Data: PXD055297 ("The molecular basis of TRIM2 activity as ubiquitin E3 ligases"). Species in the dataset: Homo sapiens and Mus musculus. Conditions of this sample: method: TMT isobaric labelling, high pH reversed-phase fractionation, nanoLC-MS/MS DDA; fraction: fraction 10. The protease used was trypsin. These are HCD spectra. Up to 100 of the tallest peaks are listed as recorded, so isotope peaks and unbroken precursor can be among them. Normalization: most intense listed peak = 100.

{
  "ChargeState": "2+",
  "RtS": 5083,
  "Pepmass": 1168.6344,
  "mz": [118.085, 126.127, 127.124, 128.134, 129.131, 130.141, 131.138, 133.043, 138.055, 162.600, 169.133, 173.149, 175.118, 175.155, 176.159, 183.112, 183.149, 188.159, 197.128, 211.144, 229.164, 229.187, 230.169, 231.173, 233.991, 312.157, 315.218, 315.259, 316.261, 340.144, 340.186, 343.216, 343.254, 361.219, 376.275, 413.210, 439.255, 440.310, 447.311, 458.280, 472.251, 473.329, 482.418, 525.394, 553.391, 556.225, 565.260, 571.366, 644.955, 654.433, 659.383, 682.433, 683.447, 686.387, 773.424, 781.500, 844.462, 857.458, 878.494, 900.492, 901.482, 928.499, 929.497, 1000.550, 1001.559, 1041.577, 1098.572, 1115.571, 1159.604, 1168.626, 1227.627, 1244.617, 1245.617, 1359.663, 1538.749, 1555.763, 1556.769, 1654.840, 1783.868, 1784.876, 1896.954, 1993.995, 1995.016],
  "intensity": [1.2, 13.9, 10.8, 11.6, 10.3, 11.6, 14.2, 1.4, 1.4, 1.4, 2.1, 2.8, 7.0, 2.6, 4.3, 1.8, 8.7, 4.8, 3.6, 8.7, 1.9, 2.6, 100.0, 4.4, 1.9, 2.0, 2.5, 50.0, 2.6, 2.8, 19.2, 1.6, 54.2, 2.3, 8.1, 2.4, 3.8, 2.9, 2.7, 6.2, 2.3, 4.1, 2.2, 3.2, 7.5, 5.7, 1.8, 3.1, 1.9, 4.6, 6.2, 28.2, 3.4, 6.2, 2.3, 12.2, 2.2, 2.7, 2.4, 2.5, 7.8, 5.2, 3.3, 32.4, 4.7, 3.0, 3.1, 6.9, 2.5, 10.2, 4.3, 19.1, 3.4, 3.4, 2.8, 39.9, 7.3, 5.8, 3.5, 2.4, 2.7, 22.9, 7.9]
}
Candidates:
  [+229.1629]-IPLEVPVDEDVGANGLQSVR (confident, 99%)
Mods: a TMT 6/10/11-plex tag on the N-terminus | Monoisotopic mass: 2335.2586 Da | Error: -1.9 ppm | Backbone bonds with an ion: 15 of 19 | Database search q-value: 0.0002 | Taxon: Mus musculus | Precursor neutral mass: 2335.254 Da
Ions assigned:
y1 +R: 175.118
y3 +SV: 361.219
y6 +GLQ: 659.383
y7 +N: 773.424
y8 +A: 844.462
y9 +G: 901.482
y10 +V: 1000.550
y11 +D: 1115.571
y12 +E: 1244.617
y13 +D: 1359.663
y15 +PV: 1555.763
y16 +V: 1654.840
y17 +E: 1783.868
y18 +L: 1896.954
y19 +P: 1993.995
b1 +[+229.1629]-I: 343.254
b2 +P: 440.310
b3 +L: 553.391
b4 +E: 682.433
b5 +V: 781.500
y4-NH3: 472.251
y15-NH3: 1538.749
a1: 315.259
a3: 525.394
a4: 654.433
prec^2: 1168.626
int(VP-CO): 169.133
int(PL-CO): 183.149
int(VP): 197.128
int(PL): 211.144
int(PVD): 312.157
int(PLE): 340.186
int(NGLQ): 413.210
int(PLEV): 439.255
int(PVDED): 556.225
tag ion: 230.169
tag reporter: 126.127
tag reporter: 127.124
tag reporter: 128.134
tag reporter: 129.131
tag reporter: 130.141
tag reporter: 131.138
tag ion M+1: 231.173
a1 M+1: 316.261
y10 M+1: 1001.559
y12 M+1: 1245.617
y15 M+1: 1556.769
y17 M+1: 1784.876